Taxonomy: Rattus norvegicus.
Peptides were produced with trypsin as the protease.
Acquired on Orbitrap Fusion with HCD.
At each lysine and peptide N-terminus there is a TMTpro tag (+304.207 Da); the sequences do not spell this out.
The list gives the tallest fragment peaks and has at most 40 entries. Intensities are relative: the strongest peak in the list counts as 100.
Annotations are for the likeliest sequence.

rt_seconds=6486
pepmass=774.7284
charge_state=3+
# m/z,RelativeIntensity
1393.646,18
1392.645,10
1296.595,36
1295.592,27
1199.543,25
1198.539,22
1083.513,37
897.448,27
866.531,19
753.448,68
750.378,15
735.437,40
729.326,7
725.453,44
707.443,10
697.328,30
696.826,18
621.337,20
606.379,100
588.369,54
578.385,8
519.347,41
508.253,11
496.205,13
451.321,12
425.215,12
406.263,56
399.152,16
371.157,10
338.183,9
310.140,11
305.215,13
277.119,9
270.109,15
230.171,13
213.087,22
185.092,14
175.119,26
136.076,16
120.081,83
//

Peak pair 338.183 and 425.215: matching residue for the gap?
Delta = 87.032; match: serine (S) (residue mass 87.032).

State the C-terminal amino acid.
Arginine, symbol R.

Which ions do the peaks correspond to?
ion	m/z
y1 +R	175.119
y2 +Y	338.183
y3 +S	425.215
b1 +T	406.263
b2 +I	519.347
b3 +S	606.379
b4 +F	753.448
b5 +I	866.531
y4-CH4SO	508.253
y5-CH4SO	621.337
y6-CH4SO	750.378
y7-CH4SO	897.448
y9-CH4SO	1083.513
y10-CH4SO	1198.539
y11-CH4SO	1295.592
y12-CH4SO	1392.645
b3-H2O	588.369
b4-H2O	735.437
a3	578.385
a4	725.453
PD-CO internal	185.092
PD internal	213.087
PDG internal	270.109
EF internal	277.119
PPD internal	310.140
PDGE internal	399.152
PPDGE internal	496.205
F immonium	120.081
Y immonium	136.076
intact tag	305.215
y10-CH4SO isotope	1199.543
y11-CH4SO isotope	1296.595

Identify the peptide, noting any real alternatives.
1. TISFIPPDGEFELM[+15.9949]SYR [firm, 99%]

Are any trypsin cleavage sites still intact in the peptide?
The peptide contains none.

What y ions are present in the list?
y1, y2 and y3.

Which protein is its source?
AP-1 complex subunit mu-1 (Ap1m1, Q32Q06), residues 252 to 268.